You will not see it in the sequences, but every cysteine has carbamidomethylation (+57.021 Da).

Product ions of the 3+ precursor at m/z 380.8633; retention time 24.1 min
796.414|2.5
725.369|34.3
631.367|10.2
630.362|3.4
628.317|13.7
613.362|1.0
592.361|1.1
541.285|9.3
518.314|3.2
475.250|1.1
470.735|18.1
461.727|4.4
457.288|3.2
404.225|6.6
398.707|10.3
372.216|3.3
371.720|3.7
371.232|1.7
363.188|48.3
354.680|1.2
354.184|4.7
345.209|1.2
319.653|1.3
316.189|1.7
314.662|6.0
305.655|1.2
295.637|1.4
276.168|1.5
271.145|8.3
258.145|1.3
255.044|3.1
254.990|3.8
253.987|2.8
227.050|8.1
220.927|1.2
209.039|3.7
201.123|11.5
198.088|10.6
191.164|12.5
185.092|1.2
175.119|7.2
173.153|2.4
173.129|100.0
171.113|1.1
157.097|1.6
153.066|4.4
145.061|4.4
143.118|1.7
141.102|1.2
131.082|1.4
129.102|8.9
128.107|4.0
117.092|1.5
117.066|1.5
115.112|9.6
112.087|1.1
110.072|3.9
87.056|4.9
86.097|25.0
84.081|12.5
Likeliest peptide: SLGSAPSHQTR (confident, 99%)
Modified residues: none
Cleavages seen: 9 of 10
Protein: Tim44-like domain-containing protein (PA5528, Q9HT45)
Position in protein: 31-41
Stretches of unproven order: S1-L2
Ions assigned: 86.097 immonium L/I | 110.072 immonium H | 112.087 immonium R-NH3 | 117.066 internal-GS-CO | 143.118 internal-LG-CO | 145.061 internal-GS | 157.097 internal-PS-CO | 171.113 internal-LG | 173.129 a(2) | 175.119 y(1) | 185.092 internal-PS | 201.123 b(2) | 258.145 b(3) | 271.145 y(4)^2 | 276.168 y(2) | 305.655 y(5)-H2O^2 | 314.662 y(5)^2 | 354.184 y(6)-H2O^2 | 363.188 y(6)^2 | 398.707 y(7)^2 | 404.225 y(3) | 461.727 y(9)-H2O^2 | 470.735 y(9)^2 | 541.285 y(4) | 628.317 y(5) | 725.369 y(6)

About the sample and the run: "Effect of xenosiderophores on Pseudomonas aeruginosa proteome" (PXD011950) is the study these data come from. Material from Pseudomonas aeruginosa PAO1 was analysed. The study asks how Pseudomonas aeruginosa changes its proteome when it senses siderophores made by other microbes (xenosiderophores). PAO1 was grown under iron starvation with or without different xenosiderophores, and cell lysates were analysed by shotgun proteomics in biological triplicates. Conditions of this sample: strain: PAO1; material: cell lysate; medium: iron-starvation medium. Digested with trypsin. Acquisition instrument: Q Exactive.